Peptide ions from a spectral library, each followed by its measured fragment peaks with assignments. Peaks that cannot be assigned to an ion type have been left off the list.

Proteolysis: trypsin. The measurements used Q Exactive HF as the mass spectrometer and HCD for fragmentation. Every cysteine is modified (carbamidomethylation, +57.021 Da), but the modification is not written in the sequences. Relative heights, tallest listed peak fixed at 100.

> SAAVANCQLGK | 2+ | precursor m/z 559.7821
129.102 22 y1-H2O
130.086 4 y1-NH3
131.082 37 a2
143.118 34 internal AV-CO
147.113 12 y1
159.076 62 b2
171.112 17 internal AV
204.134 18 y2
230.113 86 b3
301.186 16 a4
311.169 5 b4-H2O
317.219 5 y3
329.182 6 b4
402.183 3 internal CQL
605.303 11 y5
719.346 25 y6
790.387 100 y7
889.458 39 y8
960.493 25 y9
Est. probability: 99%

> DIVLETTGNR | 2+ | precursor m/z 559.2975
102.055 3 imm. E
175.118 17 y1
185.165 14 internal IV-CO
201.123 100 a2
213.159 11 internal IV
215.138 4 internal LE-CO
229.118 85 b2
243.134 7 internal LE
289.162 3 y2
328.187 46 b3
342.205 2 internal VLE
346.182 11 y3
441.271 3 b4
447.230 13 y4
548.279 39 y5
659.308 6 y6-H2O
677.320 71 y6
772.389 3 y7-H2O
790.406 77 y7
889.473 41 y8
Est. probability: 99%

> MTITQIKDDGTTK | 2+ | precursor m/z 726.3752
104.053 14 imm. M
129.103 72 y1-H2O
130.087 36 y1-NH3
147.113 60 y1
187.144 12 internal TI-CO
197.128 9 internal TI-H2O
205.101 19 a2
215.085 59 b2-H2O
215.139 39 internal TI
230.112 12 internal TQ
233.094 81 b2
248.161 40 y2
328.169 72 b3-H2O
343.196 12 internal ITQ
346.178 10 b3
406.231 49 y4
429.216 13 b4-H2O
447.227 21 b4
503.256 16 y9^2
521.255 43 y5
553.790 88 y10^2
557.275 15 b5-H2O
575.287 21 b5
610.330 69 y11^2
636.288 50 y6
651.851 13 y12-H2O^2
660.854 54 y12^2
717.865 20 prec-NH3^2
764.384 84 y7
877.467 83 y8
987.516 13 y9-H2O
1005.523 44 y9
1088.550 16 y10-H2O
1106.575 100 y10
1219.647 42 y11
Est. probability: 99%

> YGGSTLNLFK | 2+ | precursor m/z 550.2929
120.081 4 imm. F
129.103 4 y1-H2O
130.087 4 y1-NH3
136.076 100 imm. Y
147.113 7 y1
193.097 12 a2
221.092 21 b2
228.134 2 internal LN
278.115 7 b3
294.181 10 y2
407.267 3 y3
521.307 9 y4
634.393 6 y5
735.438 8 y6
822.471 4 y7
879.495 20 y8
918.504 3 y9-H2O
919.486 1 y9-NH3
936.514 39 y9
Est. probability: 99%